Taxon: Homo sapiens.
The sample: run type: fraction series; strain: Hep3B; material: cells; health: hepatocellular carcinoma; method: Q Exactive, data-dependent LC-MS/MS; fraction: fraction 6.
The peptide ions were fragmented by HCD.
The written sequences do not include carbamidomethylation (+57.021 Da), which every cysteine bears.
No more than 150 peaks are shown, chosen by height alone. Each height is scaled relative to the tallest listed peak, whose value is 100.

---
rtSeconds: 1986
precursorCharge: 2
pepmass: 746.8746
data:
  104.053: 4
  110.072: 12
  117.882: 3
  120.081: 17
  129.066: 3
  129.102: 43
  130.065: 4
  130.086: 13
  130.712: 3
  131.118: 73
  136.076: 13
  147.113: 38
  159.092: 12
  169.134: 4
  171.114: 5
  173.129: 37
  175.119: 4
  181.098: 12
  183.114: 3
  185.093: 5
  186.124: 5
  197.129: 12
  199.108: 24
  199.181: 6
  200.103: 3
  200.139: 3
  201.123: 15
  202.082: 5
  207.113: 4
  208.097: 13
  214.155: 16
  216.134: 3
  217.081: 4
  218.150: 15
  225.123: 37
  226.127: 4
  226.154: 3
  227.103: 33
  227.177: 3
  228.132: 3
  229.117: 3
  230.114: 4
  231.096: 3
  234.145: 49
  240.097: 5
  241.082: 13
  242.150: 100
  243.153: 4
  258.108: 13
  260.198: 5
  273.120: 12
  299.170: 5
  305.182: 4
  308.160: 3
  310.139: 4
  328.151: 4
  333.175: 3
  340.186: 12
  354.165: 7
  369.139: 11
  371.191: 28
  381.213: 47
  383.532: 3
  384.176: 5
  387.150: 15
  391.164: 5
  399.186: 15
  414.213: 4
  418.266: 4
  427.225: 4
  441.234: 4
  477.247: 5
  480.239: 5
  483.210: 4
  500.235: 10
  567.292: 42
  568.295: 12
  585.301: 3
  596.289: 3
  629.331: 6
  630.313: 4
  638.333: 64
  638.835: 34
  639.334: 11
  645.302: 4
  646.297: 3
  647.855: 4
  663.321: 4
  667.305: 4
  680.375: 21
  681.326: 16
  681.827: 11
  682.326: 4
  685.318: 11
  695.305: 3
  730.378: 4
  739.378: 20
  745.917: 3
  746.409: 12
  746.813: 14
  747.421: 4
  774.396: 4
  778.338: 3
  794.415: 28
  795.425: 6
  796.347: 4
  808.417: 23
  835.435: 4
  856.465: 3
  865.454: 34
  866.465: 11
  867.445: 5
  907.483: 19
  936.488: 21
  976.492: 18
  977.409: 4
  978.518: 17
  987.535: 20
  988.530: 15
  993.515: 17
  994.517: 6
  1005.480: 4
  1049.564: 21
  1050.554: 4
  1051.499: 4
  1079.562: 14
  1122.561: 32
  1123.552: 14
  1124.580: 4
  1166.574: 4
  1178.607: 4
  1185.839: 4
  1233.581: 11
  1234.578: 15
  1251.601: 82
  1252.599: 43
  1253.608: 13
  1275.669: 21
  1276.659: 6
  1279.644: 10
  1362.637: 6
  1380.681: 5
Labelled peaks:
* 147.11 = y1
* 234.15 = y2
* 381.21 = y3
* 567.29 = y4
* 680.38 = y5
* 794.42 = y6
* 865.45 = y7
* 993.52 = y8
* 1122.56 = y9
* 1251.60 = y10
* 242.15 = b2
* 371.19 = b3
* 500.24 = b4
* 129.10 = y1-18
* 130.09 = y1-17
* 216.13 = y2-18
* 976.49 = y8-17
* 1233.58 = y10-18
* 1234.58 = y10-17
* 1362.64 = y11-17
* 225.12 = b2-17
* 354.17 = b3-17
* 483.21 = b4-17
* 681.33 = b6-18
* 796.35 = b7-17
* 214.16 = a2
* 200.10 = int(QA)
* 200.14 = int(NL-28)
* 228.13 = int(NL)
* 230.11 = int(QE-28)
* 240.10 = int(QE-18)
* 258.11 = int(QE)
* 299.17 = int(ANL)
* 369.14 = int(QEE-18)
* 387.15 = int(QEE)
* 414.21 = int(NLW)
* 120.08 = immonium F
* 159.09 = immonium W
* 226.13 = b2-17 iso1
* 243.15 = b2 iso1
* 568.30 = y4 iso1
* 682.33 = b6-18 iso1
* 795.43 = y6 iso1
* 866.47 = y7 iso1
* 994.52 = y8 iso1
* 1252.60 = y10 iso1
* 1253.61 = y10 iso2
Top hit: LQEEQANLWFSK [very high, 99%]
Chemical formula: C68H101N17O21; Calculated mass: 1491.7358 Da; Mass error: -0.8 ppm; Bond coverage: 10 of 11; From protein: pre-rRNA 2'-O-ribose RNA methyltransferase FTSJ3 (FTSJ3, Q8IY81); Location: 521-532; Organism: Homo sapiens; Neutral mass: 1491.735 Da; Order taken from the database: L1-Q2